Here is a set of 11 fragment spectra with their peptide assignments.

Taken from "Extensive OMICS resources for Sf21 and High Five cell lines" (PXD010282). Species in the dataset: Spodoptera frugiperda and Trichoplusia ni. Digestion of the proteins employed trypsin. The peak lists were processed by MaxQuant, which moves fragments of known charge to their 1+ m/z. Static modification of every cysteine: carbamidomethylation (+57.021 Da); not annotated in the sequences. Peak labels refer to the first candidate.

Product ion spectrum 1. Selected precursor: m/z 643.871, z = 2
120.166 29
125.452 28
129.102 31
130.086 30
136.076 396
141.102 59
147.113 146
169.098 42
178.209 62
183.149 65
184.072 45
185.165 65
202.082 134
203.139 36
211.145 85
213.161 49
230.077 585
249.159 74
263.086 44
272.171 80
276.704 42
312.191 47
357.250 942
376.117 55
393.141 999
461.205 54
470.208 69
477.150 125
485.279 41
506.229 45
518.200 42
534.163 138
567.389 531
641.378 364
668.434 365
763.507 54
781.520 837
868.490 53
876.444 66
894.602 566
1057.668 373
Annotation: 147.113 -> y1, 357.250 -> y3, 567.389 -> y5, 668.434 -> y6, 781.520 -> y7, 894.602 -> y8, 1057.668 -> y9, 230.077 -> b2, 393.141 -> b3, 506.229 -> b4, 129.102 -> y1-H2O, 130.086 -> y1-NH3, 763.507 -> y7-H2O, 376.117 -> b3-NH3, 202.082 -> a2, 183.149 -> internal PL-CO, 211.145 -> internal PL, 312.191 -> internal LTP, 136.076 -> immonium Y
Top candidate: NDYILTPLPLK, 0.99
Protein: Double-strand break repair protein (LOC113508569, A0A7E5X4T8)
Residues: 291-301

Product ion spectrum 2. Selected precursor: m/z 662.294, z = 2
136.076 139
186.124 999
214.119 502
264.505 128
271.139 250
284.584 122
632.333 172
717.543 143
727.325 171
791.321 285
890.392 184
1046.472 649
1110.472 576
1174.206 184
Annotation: 791.321 -> y6, 890.392 -> y7, 1110.472 -> y9, 214.119 -> b2, 271.139 -> b3, 1046.472 -> y9-CH4SO, 186.124 -> a2, 136.076 -> immonium Y
Top candidate: NVGYVAECM[Oxidation]HK, 0.90
Protein: Aspartate aminotransferase (LOC113493187, A0A7E5VEX4)
Residues: 416-426

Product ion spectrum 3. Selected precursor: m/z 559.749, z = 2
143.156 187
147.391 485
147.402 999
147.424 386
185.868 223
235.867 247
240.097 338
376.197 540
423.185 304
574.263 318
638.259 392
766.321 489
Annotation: 376.197 -> y4, 638.259 -> y6, 766.321 -> y7, 240.097 -> b2
Top candidate: [Gln->pyro-Glu]-QQLQDM[Oxidation]GGSR, 0.90

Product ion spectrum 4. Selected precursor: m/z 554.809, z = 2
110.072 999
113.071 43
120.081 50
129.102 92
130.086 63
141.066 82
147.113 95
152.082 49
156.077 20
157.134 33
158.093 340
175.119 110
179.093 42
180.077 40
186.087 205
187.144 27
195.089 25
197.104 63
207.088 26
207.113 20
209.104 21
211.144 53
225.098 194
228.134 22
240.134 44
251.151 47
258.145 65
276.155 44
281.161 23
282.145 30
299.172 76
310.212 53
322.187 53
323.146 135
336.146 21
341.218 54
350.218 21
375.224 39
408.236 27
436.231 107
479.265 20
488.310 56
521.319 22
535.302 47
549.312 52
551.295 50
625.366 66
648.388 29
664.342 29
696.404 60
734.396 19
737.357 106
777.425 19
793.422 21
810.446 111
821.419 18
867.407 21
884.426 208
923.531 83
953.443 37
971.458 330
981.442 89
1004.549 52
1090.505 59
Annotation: 147.113 -> y1, 276.155 -> y2, 375.224 -> y3, 488.310 -> y4, 625.366 -> y5, 696.404 -> y6, 810.446 -> y7, 923.531 -> y8, 186.087 -> b2, 299.172 -> b3, 734.396 -> b7, 129.102 -> y1-H2O, 130.086 -> y1-NH3, 258.145 -> y2-H2O, 793.422 -> y7-NH3, 281.161 -> b3-H2O, 282.145 -> b3-NH3, 158.093 -> a2, 209.104 -> internal AH, 228.134 -> internal LN, 251.151 -> internal HL, 322.187 -> internal AHL, 323.146 -> internal NAH, 350.218 -> internal HLV, 436.231 -> internal LNAH, 479.265 -> internal HLVE, 110.072 -> immonium H
Top candidate: NALNAHLVEK, 0.99
Protein: Small ribosomal subunit protein uS2m (LOC118281913, A0A2H1W163)
Residues: 123-132

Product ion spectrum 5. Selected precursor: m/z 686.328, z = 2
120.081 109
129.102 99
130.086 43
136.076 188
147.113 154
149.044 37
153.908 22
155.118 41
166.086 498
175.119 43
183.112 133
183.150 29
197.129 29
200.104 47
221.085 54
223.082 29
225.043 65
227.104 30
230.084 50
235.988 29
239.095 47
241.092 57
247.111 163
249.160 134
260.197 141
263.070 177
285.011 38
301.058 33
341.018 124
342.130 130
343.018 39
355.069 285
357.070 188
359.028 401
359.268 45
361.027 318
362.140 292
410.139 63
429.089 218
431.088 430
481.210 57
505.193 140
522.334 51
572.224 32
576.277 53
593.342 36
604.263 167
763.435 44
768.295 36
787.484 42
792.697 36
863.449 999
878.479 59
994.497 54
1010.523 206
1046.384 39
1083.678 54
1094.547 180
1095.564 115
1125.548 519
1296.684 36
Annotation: 147.113 -> y1, 260.197 -> y2, 359.268 -> y3, 522.334 -> y4, 863.449 -> y7, 1010.523 -> y8, 1125.548 -> y9, 247.111 -> b2, 362.140 -> b3, 129.102 -> y1-H2O, 130.086 -> y1-NH3, 183.112 -> b2-CH4SO, 342.130 -> internal PED, 410.139 -> internal M[Oxidation]DF, 505.193 -> internal PEDY, 604.263 -> internal PEDYV, 120.081 -> immonium F, 136.076 -> immonium Y
Top candidate: VM[Oxidation]DFPEDYVLK, 0.99
Protein: 39S ribosomal protein L13, mitochondrial (LOC113504948, A0A7E5WSJ0)
Residues: 168-178

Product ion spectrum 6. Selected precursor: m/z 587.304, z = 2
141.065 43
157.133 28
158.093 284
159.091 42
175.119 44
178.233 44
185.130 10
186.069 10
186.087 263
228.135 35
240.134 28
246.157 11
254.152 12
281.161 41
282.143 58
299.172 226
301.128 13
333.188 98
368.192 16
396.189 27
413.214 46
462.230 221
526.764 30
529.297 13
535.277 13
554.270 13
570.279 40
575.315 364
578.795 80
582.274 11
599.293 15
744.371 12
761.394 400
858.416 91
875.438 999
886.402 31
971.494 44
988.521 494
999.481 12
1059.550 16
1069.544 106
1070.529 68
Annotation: 175.119 -> y1, 246.157 -> y2, 333.188 -> y3, 462.230 -> y4, 575.315 -> y5, 761.394 -> y6, 875.438 -> y7, 988.521 -> y8, 1059.550 -> y9, 186.087 -> b2, 299.172 -> b3, 413.214 -> b4, 599.293 -> b5, 999.481 -> b9, 744.371 -> y6-NH3, 858.416 -> y7-NH3, 971.494 -> y8-NH3, 281.161 -> b3-H2O, 282.143 -> b3-NH3, 396.189 -> b4-NH3, 158.093 -> a2, 578.795 -> precursor-NH3^2+, 157.133 -> internal AL-CO, 185.130 -> internal AL, 228.135 -> internal LN, 301.128 -> internal NW, 159.091 -> immonium W
Top candidate: NALNWLESAR, 0.99

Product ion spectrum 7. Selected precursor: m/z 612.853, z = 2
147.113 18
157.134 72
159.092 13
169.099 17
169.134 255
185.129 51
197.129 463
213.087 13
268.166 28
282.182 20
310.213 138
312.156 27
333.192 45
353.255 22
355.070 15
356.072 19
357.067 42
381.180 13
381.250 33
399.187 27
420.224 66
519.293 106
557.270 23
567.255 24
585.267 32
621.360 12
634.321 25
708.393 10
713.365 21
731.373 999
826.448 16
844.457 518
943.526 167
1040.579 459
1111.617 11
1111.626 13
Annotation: 147.113 -> y1, 333.192 -> y2, 420.224 -> y3, 519.293 -> y4, 634.321 -> y5, 731.373 -> y6, 844.457 -> y7, 943.526 -> y8, 1040.579 -> y9, 1111.617 -> y10, 185.129 -> b2, 282.182 -> b3, 381.250 -> b4, 713.365 -> y6-H2O, 826.448 -> y7-H2O, 157.134 -> a2, 353.255 -> a4, 169.099 -> internal AP, 169.134 -> internal PV-CO, 197.129 -> internal PV, 213.087 -> internal PD, 268.166 -> internal APV, 310.213 -> internal PVI, 312.156 -> internal PDV, 399.187 -> internal PDVS, 585.267 -> internal PDVSW, 621.360 -> internal PVIPDV, 159.092 -> immonium W
Top candidate: IAPVIPDVSWK, 0.99
Protein: Elongator complex protein 1 (LOC113503364, A0A7E5WLQ1)
Residues: 1258-1268

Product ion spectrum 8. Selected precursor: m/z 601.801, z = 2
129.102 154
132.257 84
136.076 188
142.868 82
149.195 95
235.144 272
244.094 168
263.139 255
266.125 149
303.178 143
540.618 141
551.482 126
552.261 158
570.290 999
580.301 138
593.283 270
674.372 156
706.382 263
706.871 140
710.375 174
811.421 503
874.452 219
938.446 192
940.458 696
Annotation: 303.178 -> y2, 710.375 -> y6, 811.421 -> y7, 940.458 -> y8, 552.261 -> y9^2+, 263.139 -> b2, 235.144 -> a2, 593.283 -> precursor-NH3^2+, 136.076 -> immonium Y
Top candidate: VYETNGHVQR, 0.99
Protein: m7GpppX diphosphatase (LOC113505511, A0A7E5WTA2)
Residues: 318-327

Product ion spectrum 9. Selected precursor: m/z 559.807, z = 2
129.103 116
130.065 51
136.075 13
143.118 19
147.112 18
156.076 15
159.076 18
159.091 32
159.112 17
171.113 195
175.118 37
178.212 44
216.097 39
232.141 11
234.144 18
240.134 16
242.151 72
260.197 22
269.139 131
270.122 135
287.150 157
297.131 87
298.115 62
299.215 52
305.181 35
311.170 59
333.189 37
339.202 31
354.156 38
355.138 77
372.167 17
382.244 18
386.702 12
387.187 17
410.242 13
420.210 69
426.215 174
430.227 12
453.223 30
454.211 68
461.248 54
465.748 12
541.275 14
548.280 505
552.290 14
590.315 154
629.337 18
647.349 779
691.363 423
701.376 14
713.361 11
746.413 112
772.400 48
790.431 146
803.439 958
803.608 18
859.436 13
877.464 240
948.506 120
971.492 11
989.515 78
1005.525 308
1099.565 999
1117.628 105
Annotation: 147.112 -> y1, 234.144 -> y2, 305.181 -> y3, 420.210 -> y4, 590.315 -> y6, 691.363 -> y7, 790.431 -> y8, 877.464 -> y9, 948.506 -> y10, 1005.525 -> y11, 171.113 -> b2, 242.151 -> b3, 129.103 -> y1-H2O, 287.150 -> y6-NH3^2+, 430.227 -> y9-H2O^2+, 465.748 -> y10-H2O^2+, 311.170 -> b4-H2O, 410.242 -> b5-H2O, 143.118 -> a2, 216.097 -> internal GAS, 387.187 -> internal TGID
Top candidate: LGASVTGIDASK, 0.99
Protein: Ubiquinone biosynthesis O-methyltransferase, mitochondrial (LOC113497927, A0A7E5VZ26)
Residues: 117-128

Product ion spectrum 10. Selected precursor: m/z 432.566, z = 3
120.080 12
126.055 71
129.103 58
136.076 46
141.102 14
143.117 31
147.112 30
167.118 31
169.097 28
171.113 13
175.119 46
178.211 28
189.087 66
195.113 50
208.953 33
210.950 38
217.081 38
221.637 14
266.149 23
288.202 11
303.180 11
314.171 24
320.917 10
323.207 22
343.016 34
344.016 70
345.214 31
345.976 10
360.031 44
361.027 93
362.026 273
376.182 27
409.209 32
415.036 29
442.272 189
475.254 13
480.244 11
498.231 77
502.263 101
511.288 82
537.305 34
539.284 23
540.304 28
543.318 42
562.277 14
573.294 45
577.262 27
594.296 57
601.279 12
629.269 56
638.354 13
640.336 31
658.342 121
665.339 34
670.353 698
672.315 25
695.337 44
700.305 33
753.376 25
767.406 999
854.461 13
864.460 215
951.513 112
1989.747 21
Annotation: 147.112 -> y1, 345.214 -> y3, 442.272 -> y4, 221.637 -> y4^2+, 543.318 -> y5, 658.342 -> y6, 854.461 -> y8, 951.513 -> y9, 540.304 -> y10^2+, 217.081 -> b2, 539.284 -> b5, 638.354 -> b6, 753.376 -> b7, 129.103 -> y1-H2O, 640.336 -> y6-H2O, 189.087 -> a2, 511.288 -> a5
Top candidate: SEKPPVDTPPTK, 0.99
Protein: Uncharacterized protein LOC113503390 (LOC113503390, A0A7E5WL96)
Residues: 511-522

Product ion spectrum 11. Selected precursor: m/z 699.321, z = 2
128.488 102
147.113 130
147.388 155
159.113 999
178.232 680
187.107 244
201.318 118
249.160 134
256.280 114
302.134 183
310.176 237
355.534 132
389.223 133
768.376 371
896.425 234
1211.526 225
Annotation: 147.113 -> y1, 768.376 -> y6, 896.425 -> y7, 1211.526 -> y10, 187.107 -> b2, 302.134 -> b3, 159.113 -> a2
Top candidate: SVDAEQVNNYMK, 0.90
Protein: Structural maintenance of chromosomes protein 5 (LOC113499235, A0A7E5W5D6)
Residues: 610-621